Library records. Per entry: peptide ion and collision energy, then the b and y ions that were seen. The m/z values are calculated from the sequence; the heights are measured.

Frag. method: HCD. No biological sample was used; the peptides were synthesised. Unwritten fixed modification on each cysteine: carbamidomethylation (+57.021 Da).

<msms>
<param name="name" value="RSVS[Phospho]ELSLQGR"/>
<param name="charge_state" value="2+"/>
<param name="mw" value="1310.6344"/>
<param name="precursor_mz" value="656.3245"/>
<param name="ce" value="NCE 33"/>
<mzs>175.119 232.140 244.140 343.209 360.199 473.283 560.315 673.399 802.442</mzs>
<intensities>95 34 30 33 32 20 56 100 61</intensities>
<ann>"y1" "y2" "b2" "b3" "y3" "y4" "y5" "y6" "y7"</ann>
</msms>

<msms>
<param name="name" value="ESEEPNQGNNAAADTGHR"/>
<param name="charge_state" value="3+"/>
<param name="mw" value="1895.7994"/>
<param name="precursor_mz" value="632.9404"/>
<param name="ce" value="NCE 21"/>
<mzs>217.082 346.124 364.178 456.718 470.247 475.167 542.250 585.274 606.279 656.311 663.301 711.827 727.348 776.348 840.870</mzs>
<intensities>2 3 1 1 1 5 12 2 4 3 4 100 5 7 4</intensities>
<ann>"b2" "b3" "y7^2" "y9^2" "y4" "b4" "y11^2" "y5" "y12^2" "y6" "y13^2" "y14^2" "y7" "y15^2" "y16^2"</ann>
</msms>

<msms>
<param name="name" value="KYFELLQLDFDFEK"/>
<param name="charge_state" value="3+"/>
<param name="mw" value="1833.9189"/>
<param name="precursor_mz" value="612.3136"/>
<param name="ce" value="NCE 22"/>
<mzs>147.113 397.726 400.677 423.224 457.219 461.755 518.297 521.248 538.251 568.277 575.811 577.790 681.361 685.319 794.445 800.346 913.430 922.503 1035.587 1041.489</mzs>
<intensities>5 32 5 9 22 19 5 16 21 13 3 10 100 33 63 89 85 57 4 19</intensities>
<ann>"y1" "b6^2" "y6^2" "y3" "y7^2" "b7^2" "b8^2" "y8^2" "y4" "b4" "b9^2" "y9^2" "b5" "y5" "b6" "y6" "y7" "b7" "b8" "y8"</ann>
</msms>

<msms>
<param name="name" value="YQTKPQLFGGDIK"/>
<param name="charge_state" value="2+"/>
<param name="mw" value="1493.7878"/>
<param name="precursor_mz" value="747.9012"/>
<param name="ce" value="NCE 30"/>
<mzs>147.113 260.197 292.129 393.177 487.769 489.267 551.816 602.340 618.325 636.335 666.370 749.419 877.478 974.531 1102.625 1203.673 1235.605 1348.690</mzs>
<intensities>23 32 41 14 6 9 4 7 3 9 4 10 4 100 9 25 22 4</intensities>
<ann>"y1" "y2" "b2" "b3" "y9^2" "y5" "y10^2" "y11^2" "b5" "y6" "y12^2" "y7" "y8" "y9" "y10" "y11" "b11" "b12"</ann>
</msms>

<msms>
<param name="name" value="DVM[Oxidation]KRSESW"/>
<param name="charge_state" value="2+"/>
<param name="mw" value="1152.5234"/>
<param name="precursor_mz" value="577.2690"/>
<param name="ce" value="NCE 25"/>
<mzs>205.097 215.103 292.129 362.138 431.708 470.221 475.224 519.755 646.334 664.305 733.366 792.400 862.409 939.435 949.441</mzs>
<intensities>21 22 42 13 26 72 51 100 9 23 3 31 32 26 12</intensities>
<ann>"y1" "b2" "y2" "b3" "b7^2" "y7^2" "b8^2" "y8^2" "b5" "y5" "b6" "y6" "b7" "y7" "b8"</ann>
</msms>

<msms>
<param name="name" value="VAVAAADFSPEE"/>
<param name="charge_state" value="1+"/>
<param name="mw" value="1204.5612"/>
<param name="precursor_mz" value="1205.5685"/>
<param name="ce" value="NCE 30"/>
<mzs>171.113 270.181 277.103 341.218 374.156 412.255 461.188 483.293 598.320 745.388 832.420</mzs>
<intensities>15 22 6 28 100 29 32 18 39 9 10</intensities>
<ann>"b2" "b3" "y2" "b4" "y3" "b5" "y4" "b6" "b7" "b8" "b9"</ann>
</msms>

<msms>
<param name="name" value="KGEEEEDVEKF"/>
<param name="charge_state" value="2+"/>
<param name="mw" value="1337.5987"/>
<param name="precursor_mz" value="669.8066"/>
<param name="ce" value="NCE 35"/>
<mzs>166.086 186.124 294.181 315.166 423.224 444.209 522.292 573.251 637.319 702.294 817.321 916.389 1045.432 1210.511</mzs>
<intensities>24 12 100 16 12 16 8 16 4 24 84 44 48 12</intensities>
<ann>"y1" "b2" "y2" "b3" "y3" "b4" "y4" "b5" "y5" "b6" "b7" "b8" "b9" "y10"</ann>
</msms>

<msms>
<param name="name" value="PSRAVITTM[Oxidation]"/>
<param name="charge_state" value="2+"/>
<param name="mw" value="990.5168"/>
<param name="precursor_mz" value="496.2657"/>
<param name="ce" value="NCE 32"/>
<mzs>166.053 185.092 256.153 267.101 312.695 341.193 363.219 368.149 412.230 481.233 511.299 624.383 725.430 826.478 894.471</mzs>
<intensities>100 16 4 46 3 5 2 6 6 2 27 44 25 16 3</intensities>
<ann>"y1" "b2" "b5^2" "y2" "b6^2" "b3" "b7^2" "y3" "b4" "y4" "b5" "b6" "b7" "b8" "y8"</ann>
</msms>

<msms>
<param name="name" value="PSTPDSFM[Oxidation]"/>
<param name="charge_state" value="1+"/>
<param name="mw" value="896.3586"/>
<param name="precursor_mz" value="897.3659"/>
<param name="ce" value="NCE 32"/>
<mzs>166.053 185.092 286.140 313.122 400.154 498.219 585.251 612.233 713.281 732.320</mzs>
<intensities>30 8 13 25 11 13 6 100 15 6</intensities>
<ann>"y1" "b2" "b3" "y2" "y3" "b5" "b6" "y5" "y6" "b7"</ann>
</msms>

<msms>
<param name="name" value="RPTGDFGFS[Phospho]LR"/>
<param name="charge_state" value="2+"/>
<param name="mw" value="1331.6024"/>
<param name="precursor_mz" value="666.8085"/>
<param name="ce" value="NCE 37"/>
<mzs>175.119 254.161 288.203 412.230 527.257 674.326 731.347 878.416</mzs>
<intensities>100 9 41 7 85 14 38 14</intensities>
<ann>"y1" "b2" "y2" "b4" "b5" "b6" "b7" "b8"</ann>
</msms>

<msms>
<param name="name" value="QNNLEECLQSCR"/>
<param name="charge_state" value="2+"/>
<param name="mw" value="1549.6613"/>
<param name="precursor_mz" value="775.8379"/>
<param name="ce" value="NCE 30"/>
<mzs>175.119 243.109 335.150 357.152 422.182 470.236 550.240 663.324 823.355 952.398 1081.440 1194.524 1308.567</mzs>
<intensities>6 26 11 26 42 6 39 24 54 89 100 32 23</intensities>
<ann>"y1" "b2" "y2" "b3" "y3" "b4" "y4" "y5" "y6" "y7" "y8" "y9" "y10"</ann>
</msms>